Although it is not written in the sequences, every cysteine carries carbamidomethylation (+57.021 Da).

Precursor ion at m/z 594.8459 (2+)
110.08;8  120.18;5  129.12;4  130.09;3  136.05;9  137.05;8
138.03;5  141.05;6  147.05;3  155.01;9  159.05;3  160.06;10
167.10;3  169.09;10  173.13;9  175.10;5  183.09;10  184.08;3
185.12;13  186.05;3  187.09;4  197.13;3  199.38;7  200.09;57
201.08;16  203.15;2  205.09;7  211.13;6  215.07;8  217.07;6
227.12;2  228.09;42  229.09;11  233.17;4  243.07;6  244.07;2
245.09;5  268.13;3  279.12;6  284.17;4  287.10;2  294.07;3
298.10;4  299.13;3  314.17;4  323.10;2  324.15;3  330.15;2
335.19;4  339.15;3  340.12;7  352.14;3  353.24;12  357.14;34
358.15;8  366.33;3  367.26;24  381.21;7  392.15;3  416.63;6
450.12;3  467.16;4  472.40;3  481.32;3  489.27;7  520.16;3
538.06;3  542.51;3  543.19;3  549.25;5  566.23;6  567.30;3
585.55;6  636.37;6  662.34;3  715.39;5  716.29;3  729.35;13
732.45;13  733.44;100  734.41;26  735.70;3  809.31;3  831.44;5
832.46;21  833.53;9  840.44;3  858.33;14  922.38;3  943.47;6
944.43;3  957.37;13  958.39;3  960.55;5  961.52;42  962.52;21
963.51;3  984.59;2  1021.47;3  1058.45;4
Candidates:
1. NIEVPFK(+8)PAR(+10): 99%
Modified residues: a heavy SILAC label on K7 and a heavy SILAC label on R10
Error: -0.8 ppm
Share of listed intensity explained: 53%
Cleavages seen: 7 of 9
Peaks accounted for:
y1 +R(+10) 185.12
y3 +PA 353.24
y4 +K(+8) 489.27
y5 +F 636.37
y6 +P 733.44
y6++ 367.26
y7 +V 832.46
y8 +E 961.52
b2 +NI 228.09
b3 +E 357.14
y1-H2O 167.10
y3-H2O 335.19
y8-H2O 943.47
b2-NH3 211.13
b3-H2O 339.15
b3-NH3 340.12
a2 200.09
b3 13C 358.15
y6 13C 734.41
y7 13C 833.53
y8 13C 962.52

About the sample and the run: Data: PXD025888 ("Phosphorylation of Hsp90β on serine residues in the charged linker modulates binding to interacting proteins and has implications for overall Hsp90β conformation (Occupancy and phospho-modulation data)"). The sample was prepared from Homo sapiens. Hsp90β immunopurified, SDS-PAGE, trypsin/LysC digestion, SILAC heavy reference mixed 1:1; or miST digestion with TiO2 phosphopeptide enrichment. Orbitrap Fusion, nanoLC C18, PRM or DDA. Acquisition instrument: Orbitrap Fusion. Fragment masses are of low resolution, good to about 0.5 m/z.